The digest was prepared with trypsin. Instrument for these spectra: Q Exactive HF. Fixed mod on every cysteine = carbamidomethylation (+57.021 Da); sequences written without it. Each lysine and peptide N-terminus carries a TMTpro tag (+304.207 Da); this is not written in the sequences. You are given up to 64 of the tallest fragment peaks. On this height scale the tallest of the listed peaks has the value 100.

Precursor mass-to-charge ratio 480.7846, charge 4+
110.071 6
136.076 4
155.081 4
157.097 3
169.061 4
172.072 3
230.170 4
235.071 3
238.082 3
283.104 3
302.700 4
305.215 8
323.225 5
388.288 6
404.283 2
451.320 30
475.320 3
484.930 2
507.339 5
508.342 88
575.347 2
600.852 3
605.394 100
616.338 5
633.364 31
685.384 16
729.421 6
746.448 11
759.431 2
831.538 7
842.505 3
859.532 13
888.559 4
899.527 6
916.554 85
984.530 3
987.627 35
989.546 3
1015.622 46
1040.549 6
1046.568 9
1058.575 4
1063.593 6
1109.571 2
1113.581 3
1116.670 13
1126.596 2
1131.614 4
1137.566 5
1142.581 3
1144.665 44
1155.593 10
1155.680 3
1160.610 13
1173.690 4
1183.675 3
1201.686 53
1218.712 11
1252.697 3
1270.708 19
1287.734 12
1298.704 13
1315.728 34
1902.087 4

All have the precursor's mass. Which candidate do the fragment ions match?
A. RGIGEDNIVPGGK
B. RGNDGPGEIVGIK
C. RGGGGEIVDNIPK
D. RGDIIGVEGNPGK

D fits best. The b and y ion matches total 3 for A, 1 for B, 2 for C and 11 for D.

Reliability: 99%
Labelled peaks: 605.39 -> y3, 508.34 -> y2, 916.55 -> b6, 1201.69 -> b9, 1015.62 -> b7, 1144.67 -> b8, 987.63 -> a7, 1315.73 -> b10, 633.36 -> b3, 451.32 -> y1, 1298.70 -> b10-NH3, 859.53 -> b5, 1116.67 -> a8, 1287.73 -> a10, 746.45 -> b4, 305.22 -> cleaved tag, 831.54 -> a5, 899.53 -> b6-NH3, 729.42 -> b4-NH3, 616.34 -> b3-NH3, 1173.69 -> a9, 155.08 -> internal PG, 888.56 -> a6, 172.07 -> internal GN, 1183.68 -> b9-H2O, 842.51 -> b5-NH3, 157.10 -> internal GV, 759.43 -> y5-NH3